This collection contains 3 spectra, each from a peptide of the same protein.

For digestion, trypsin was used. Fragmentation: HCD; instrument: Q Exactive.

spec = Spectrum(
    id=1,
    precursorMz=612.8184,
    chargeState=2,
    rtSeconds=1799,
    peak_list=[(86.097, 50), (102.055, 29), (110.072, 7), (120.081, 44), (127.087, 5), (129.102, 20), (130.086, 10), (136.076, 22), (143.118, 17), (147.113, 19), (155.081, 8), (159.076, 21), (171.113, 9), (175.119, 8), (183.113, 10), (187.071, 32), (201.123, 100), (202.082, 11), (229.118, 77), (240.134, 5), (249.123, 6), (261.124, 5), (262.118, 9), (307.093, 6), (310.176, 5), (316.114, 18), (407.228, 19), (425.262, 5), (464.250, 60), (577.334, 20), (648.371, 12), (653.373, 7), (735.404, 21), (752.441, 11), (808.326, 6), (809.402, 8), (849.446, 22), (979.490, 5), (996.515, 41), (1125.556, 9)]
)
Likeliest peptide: VQ(+0.98)FNSAIGPYK
Certainty: very strong, 99%
Lower-ranked matches: none
Marked peaks: 201.123: a(2) | 229.118: b(2) | 464.250: y(4) | 86.097: imm. L/I | 120.081: imm. F | 996.515: y(9) | 849.446: y(8) | 136.076: imm. Y | 159.076: int SA | 735.404: y(7) | 129.102: y(1)-H2O | 577.334: y(5) | 147.113: y(1) | 407.228: y(3) | 143.118: int IG-CO | 648.371: y(6) | 202.082: int NS | 130.086: y(1)-NH3 | 262.118: int FN | 1125.556: y(10) | 171.113: int IG | 155.081: int GP | 127.087: int GP-CO | 310.176: y(2) | 261.124: int PY | 979.490: y(9)-NH3

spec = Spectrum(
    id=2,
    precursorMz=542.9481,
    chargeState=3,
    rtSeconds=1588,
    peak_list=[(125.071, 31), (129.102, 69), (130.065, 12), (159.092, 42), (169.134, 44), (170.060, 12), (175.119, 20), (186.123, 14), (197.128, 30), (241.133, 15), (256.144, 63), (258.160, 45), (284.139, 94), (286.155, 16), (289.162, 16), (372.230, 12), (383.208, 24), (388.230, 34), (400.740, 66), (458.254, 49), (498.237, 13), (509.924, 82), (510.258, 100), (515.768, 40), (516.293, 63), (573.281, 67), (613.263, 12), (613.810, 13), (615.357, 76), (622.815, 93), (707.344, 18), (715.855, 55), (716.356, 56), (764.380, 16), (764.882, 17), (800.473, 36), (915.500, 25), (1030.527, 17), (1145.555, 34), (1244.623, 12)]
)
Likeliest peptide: VPWVDDN(+0.98)GKVQVNR
Certainty: very strong, 99%
Lower-ranked matches: none
Marked peaks: 510.258: y(13)^3 iso1 | 284.139: int PW | 622.815: y(11)^2 | 509.924: y(13)^3 | 615.357: y(5) | 573.281: y(10)^2 | 400.740: y(7)^2 | 256.144: int PW-CO | 516.293: y(4) | 716.356: y(12)^2 iso1 | 715.855: y(12)^2 | 458.254: y(8)^2 | 258.160: int WV-CO | 169.134: a(2) | 159.092: imm. W | 515.768: y(9)^2 | 800.473: y(7) | 388.230: y(3) | 1145.555: y(10) | 197.128: b(2) | 915.500: y(8) | 383.208: b(3) | 175.119: y(1) | 707.344: y(12)-NH3^2 | 764.882: y(13)^2 iso1 | 1030.527: y(9) | 286.155: int WV | 289.162: y(2) | 764.380: y(13)^2 | 186.123: int GK | 613.810: y(11)-H2O^2 | 498.237: int PWVD | 1244.623: y(11) | 372.230: y(6)^2 | 613.263: int PWVDD

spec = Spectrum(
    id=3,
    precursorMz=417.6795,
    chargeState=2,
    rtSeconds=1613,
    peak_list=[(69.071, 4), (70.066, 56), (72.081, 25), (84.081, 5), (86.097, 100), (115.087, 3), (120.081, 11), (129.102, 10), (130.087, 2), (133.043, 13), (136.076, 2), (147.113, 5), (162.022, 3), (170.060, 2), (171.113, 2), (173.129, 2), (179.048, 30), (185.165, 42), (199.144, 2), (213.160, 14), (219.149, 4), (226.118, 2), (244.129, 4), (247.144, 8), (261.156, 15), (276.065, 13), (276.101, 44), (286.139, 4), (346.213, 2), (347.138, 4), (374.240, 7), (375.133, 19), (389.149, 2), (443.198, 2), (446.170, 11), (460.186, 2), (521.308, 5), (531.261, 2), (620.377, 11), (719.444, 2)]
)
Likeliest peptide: C(+57.02)DVALPC(+57.02)
Certainty: strong, 95%
Lower-ranked matches: none
Marked peaks: 86.097: imm. L/I | 70.066: imm. P | 276.101: y(2) | 179.048: y(1) | 72.081: imm. V | 375.133: b(3) | 276.065: b(2) | 133.043: a(1) | 446.170: b(4) | 347.138: a(3) | 286.139: int DVA | 171.113: int VA

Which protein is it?
Glutamate dehydrogenase (Cthe_0374, A3DCD3, Acetivibrio thermocellus).

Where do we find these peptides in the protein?
VPWVDDNGKVQVNR (62-75), VQFNSAIGPYK (79-89), CDVALPC (312-318).

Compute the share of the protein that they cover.
Coverage by residue: 32 of 444 (7%).